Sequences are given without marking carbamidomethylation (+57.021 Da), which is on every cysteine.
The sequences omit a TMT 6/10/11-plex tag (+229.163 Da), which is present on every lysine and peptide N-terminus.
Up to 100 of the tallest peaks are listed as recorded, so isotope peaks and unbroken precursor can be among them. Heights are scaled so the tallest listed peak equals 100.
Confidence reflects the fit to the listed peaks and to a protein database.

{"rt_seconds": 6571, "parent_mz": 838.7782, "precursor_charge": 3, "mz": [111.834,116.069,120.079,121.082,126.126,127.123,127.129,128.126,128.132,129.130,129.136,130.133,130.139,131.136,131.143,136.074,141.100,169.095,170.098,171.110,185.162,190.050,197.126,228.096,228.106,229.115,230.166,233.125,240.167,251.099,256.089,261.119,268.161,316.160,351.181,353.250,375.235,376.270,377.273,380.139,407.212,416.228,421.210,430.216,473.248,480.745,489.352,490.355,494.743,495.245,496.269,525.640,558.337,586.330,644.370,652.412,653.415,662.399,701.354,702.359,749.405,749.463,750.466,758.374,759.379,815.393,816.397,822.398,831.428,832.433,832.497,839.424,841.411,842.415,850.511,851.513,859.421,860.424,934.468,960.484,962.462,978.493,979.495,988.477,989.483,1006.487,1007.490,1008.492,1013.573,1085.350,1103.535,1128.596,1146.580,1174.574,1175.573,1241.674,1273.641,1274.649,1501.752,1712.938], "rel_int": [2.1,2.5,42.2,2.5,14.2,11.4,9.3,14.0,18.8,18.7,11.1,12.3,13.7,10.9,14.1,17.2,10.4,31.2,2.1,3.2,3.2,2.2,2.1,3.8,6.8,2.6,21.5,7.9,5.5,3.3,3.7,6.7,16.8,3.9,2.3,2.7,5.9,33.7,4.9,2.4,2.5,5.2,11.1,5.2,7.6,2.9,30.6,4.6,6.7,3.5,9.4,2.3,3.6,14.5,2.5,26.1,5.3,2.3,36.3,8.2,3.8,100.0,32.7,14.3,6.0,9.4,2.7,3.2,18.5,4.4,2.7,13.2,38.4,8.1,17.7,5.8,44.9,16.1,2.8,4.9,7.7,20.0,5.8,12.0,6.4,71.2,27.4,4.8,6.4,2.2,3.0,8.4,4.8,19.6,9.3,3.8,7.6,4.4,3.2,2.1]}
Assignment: GEGLDGTFPAVIDYTPYLK
Conf.: firm, 99%
Not ruled out: n/a
Calculated monoisotopic mass: 2513.3459 Da
Precursor error: -13.2 ppm
Cleavages seen: 17 of 18
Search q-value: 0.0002
Peak identities:
120.079  immonium F
121.082  immonium F iso1
126.126  reporter ion
127.123  reporter ion
127.129  reporter ion
128.126  reporter ion
128.132  reporter ion
129.130  reporter ion
129.136  reporter ion
130.133  reporter ion
130.139  reporter ion
131.136  reporter ion
131.143  reporter ion
136.074  immonium Y
141.100  int(PA-CO)
169.095  int(PA)
170.098  int(PA) iso1
171.110  int(GL)
229.115  int(LD)
230.166  whole tag
233.125  int(PY-CO)
261.119  int(PY)
268.161  int(PAV)
316.160  int(FPA)
375.235  y4++
376.270  y1+
377.273  y1+ iso1
380.139  int(DYT)
416.228  b2+
473.248  b3+
489.352  y2+
490.355  y2+ iso1
496.269  int(PAVID)
558.337  a4+
586.330  b4+
652.412  y3+
653.415  y3+ iso1
701.354  b5+
702.359  b5+ iso1
749.463  y4+
750.466  y4+ iso1
758.374  b6+
759.379  b6+ iso1
831.428  a7+
832.433  a7+ iso1
832.497  y5-H2O+
841.411  b7-H2O+
842.415  b7-H2O+ iso1
850.511  y5+
851.513  y5+ iso1
859.421  b7+
860.424  b7+ iso1
978.493  a8+
979.495  a8+ iso1
988.477  b8-H2O+
989.483  b8-H2O+ iso1
1006.487  b8+
1007.490  b8+ iso1
1008.492  b8+ iso2
1013.573  y6+
1103.535  b9+
1128.596  y7+
1146.580  a10+
1174.574  b10+
1175.573  b10+ iso1
1241.674  y8+
1273.641  b11+
1274.649  b11+ iso1
1501.752  b13+

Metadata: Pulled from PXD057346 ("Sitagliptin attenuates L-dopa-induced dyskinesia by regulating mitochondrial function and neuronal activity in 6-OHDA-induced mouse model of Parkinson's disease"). The material is from Mus musculus. Conditions of this sample: run type: fraction series; material: striatum; mixed conditions: vehicle + L-dopa and sitagliptin + L-dopa; fraction: fraction 05. Proteins were digested with trypsin. MS/MS on Orbitrap Exploris 240, fragmentation by HCD.